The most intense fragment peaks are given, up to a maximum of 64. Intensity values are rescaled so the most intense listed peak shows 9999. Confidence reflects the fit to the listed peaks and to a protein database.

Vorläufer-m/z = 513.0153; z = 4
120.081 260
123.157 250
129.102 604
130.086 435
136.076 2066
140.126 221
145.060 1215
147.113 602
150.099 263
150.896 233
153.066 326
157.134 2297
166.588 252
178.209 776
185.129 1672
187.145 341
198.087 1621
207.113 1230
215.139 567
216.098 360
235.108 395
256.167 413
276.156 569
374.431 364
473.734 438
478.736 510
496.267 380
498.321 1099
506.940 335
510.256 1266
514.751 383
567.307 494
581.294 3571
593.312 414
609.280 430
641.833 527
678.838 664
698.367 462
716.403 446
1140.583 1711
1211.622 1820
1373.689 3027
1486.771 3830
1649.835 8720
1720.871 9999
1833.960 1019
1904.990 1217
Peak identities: y1-H2O (129.102); y1-NH3 (130.086); imm. Y (136.076); b2 (145.060); y1 (147.113); int AL-CO (157.134); int AL (185.129); b3-H2O (198.087); int AY-CO (207.113); b3 (216.098); int AY (235.108); int ALA (256.167); y2 (276.156); y13^3 (496.267); y4 (510.256); y5 (581.294); y12-NH3^2 (678.838); y12 (1373.689); y13 (1486.771); y14 (1649.835); y15 (1720.871); y16 (1833.960); y17 (1904.990)
Candidate: GSALAYLGRHEEAIAAYEK
Assignment confidence: confident
PTMs: none
Formula: C91H141N25O29
Calculated mass: 2048.0327 Da
Mass error: -0.3 ppm
Bond coverage: 10 of 18
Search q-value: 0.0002
Measured neutral mass: 2048.032 Da
Residues the ladder does not order: G1-S2, G8-I14, A16-Y17

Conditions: Species in the dataset: Spodoptera frugiperda and Trichoplusia ni. The sample was digested using trypsin. Fragment m/z values are singly charged equivalents where a charge could be assigned, and as recorded otherwise.